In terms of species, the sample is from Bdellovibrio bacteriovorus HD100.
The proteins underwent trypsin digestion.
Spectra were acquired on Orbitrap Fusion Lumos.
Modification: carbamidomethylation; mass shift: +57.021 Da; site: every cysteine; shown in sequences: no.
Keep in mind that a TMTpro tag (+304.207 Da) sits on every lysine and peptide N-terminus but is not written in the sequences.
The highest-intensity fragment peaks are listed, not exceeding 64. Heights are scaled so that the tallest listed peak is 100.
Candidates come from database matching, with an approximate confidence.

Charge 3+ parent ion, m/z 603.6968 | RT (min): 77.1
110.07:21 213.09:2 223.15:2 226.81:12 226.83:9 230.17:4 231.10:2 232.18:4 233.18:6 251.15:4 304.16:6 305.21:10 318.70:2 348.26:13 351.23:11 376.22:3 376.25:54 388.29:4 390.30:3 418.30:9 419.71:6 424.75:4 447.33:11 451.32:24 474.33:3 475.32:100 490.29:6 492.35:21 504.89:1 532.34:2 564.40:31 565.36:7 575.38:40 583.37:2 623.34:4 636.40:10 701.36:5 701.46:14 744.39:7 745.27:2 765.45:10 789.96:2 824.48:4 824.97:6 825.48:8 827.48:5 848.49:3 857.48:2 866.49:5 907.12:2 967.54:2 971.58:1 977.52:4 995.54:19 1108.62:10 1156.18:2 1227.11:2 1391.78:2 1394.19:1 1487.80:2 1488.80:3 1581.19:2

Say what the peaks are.
451.32: y1 +K
564.40: y2 +L
701.46: y3 +H
351.23: y3^2+
1391.78: y9
418.30: b1 +I
565.36: b2 +F
636.40: b3 +A
765.45: b4 +E
866.49: b5 +T
995.54: b6 +E
1108.62: b7 +L
623.34: b8^2+ +H
848.49: b5-H2O
977.52: b6-H2O
390.30: a1
967.54: a6
110.07: imm(H)
305.21: cleaved tag

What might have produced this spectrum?
IFAETELHLK (99%)

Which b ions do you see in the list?
b1, b2, b3, b4, b5, b6, b7 and b8.

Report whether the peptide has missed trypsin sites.
No missed sites.

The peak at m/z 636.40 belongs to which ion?
The peak at m/z 636.40 belongs to b3, i.e. the first 3 residues (IFA), charge 1+.